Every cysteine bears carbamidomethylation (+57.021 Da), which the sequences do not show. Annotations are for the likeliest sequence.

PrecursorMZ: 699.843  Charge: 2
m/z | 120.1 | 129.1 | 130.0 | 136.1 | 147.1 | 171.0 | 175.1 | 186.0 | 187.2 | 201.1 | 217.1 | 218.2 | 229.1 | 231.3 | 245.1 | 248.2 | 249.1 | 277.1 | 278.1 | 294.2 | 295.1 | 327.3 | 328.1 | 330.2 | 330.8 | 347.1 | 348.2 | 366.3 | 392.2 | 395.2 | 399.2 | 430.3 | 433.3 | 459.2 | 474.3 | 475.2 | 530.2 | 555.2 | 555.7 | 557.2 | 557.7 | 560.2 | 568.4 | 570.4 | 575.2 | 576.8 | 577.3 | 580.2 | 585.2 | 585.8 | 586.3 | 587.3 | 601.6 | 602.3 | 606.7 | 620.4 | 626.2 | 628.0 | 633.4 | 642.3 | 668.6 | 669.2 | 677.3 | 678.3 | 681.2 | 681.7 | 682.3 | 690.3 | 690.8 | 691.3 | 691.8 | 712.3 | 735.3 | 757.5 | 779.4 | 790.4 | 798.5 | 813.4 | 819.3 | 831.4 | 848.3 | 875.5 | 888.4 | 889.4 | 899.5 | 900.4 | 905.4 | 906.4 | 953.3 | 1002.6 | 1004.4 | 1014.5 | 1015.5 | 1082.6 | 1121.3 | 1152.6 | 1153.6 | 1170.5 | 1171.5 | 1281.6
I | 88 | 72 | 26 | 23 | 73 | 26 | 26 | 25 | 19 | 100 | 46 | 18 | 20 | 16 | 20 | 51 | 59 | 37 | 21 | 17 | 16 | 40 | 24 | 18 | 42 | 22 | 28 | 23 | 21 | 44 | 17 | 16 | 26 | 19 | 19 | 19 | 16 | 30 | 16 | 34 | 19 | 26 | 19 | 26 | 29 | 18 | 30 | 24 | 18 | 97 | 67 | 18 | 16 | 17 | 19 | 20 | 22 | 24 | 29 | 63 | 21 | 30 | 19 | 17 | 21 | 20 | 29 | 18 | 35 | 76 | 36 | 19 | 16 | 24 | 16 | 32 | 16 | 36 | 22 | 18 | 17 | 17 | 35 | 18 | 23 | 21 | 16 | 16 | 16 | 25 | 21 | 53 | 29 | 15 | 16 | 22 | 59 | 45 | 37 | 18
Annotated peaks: Imm-F at 120.1, y1-H2O at 129.1, y1 at 147.1, a2 at 201.1, b2 at 229.1, y2 at 248.2, y3 at 395.2, y10^2 at 557.2, y11^2 at 585.8, b6 at 586.3, b6 M+1 at 587.3, y12^2 at 642.3, b7-H2O at 669.2, parent-H2O^2 at 691.3, parent-NH3^2 at 691.8, y6 at 712.3, y7 at 813.4, b9 at 875.5, b10 at 1004.4, y11-H2O at 1152.6, y11 at 1170.5, y11 M+1 at 1171.5
Candidate: DIGGDKTTSEFTK
Reliability: 0.99
PTMs: none | Formula: C59H95N15O24 | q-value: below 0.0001 | Protein match: Isopropylmalate/isohomocitrate dehydrogenase (Nmar_1069, A9A4I7) | Protein positions: 319-331 | Order not fixed by the main ion series: G4-K6, T8-S9

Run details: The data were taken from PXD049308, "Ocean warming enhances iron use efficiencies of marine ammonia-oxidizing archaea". The sample was sourced from Nitrosopumilus maritimus SCM1. Digested with trypsin. MS used: Orbitrap Fusion. Fragment m/z values are accurate only to about 0.5.